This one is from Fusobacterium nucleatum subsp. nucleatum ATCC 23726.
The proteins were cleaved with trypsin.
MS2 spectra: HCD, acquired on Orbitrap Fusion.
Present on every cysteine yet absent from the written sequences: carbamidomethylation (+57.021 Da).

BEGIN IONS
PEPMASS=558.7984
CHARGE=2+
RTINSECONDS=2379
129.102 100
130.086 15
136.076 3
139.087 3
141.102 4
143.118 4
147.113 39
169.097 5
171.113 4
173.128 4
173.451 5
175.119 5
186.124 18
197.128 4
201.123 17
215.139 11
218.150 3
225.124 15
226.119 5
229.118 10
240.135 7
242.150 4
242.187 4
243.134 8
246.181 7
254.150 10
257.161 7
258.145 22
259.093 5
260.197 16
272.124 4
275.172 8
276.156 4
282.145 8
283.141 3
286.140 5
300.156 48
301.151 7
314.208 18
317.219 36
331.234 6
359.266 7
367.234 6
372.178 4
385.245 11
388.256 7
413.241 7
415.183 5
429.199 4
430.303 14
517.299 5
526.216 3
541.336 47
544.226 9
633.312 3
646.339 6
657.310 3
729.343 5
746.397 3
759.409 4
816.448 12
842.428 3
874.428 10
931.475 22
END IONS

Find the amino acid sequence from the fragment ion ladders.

The precursor, m/z 558.7984 with charge state 2+, has neutral mass 1115.582 Da.

We read the y series from the C-terminus, starting from water plus a proton (19.018):
y1 147.113: +128.095 = K
y2 275.172: +128.059 = Q
y3 388.256: +113.084 = L/I
y4 517.299: +129.043 = E
y5 646.339: +129.040 = E
y7 816.448: +170.109 = possibly A + V, or G + L/I
y8 931.475: +115.027 = D
Last y ion to MH+: 185.11 = possibly G + K

b ions read from the N-terminal end; the starting point is a proton (1.007):
b2 186.124: +185.117 = possibly G + K
b3 301.151: +115.027 = D
b(n) 729.343: +428.192 = an unresolved gap
b(n) 842.428: +113.085 = L/I
The gap from the last b ion to the whole peptide (MH+, less water) is 256.15, which corresponds to possibly K + Q

Reading, N- to C-terminus: (185.117 Da)D(170.109 Da)EELQK (unresolved stretches are given as masses). I and L are not distinguished.

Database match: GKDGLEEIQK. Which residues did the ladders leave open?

GK weighs 185.116, for the gap of 185.117.
GL weighs 170.106, for the gap of 170.109.
The whole peptide comes to 1115.582 Da, against 1115.582 measured.

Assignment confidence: confident, 99%
Fragment ions:
- 129.10: y1-H2O
- 130.09: y1-NH3
- 147.11: y1
- 169.10: b2-NH3
- 186.12: b2
- 257.16: y2-H2O
- 258.15: y2-NH3
- 275.17: y2
- 282.15: internal GLE-H2O
- 283.14: b3-H2O
- 286.14: internal DGL
- 300.16: internal GLE
- 301.15: b3
- 372.18: internal LEE
- 388.26: y3
- 415.18: internal DGLE
- 429.20: internal GLEE
- 517.30: y4
- 646.34: y5
- 729.34: b7
- 816.45: y7
- 842.43: b8
- 931.48: y8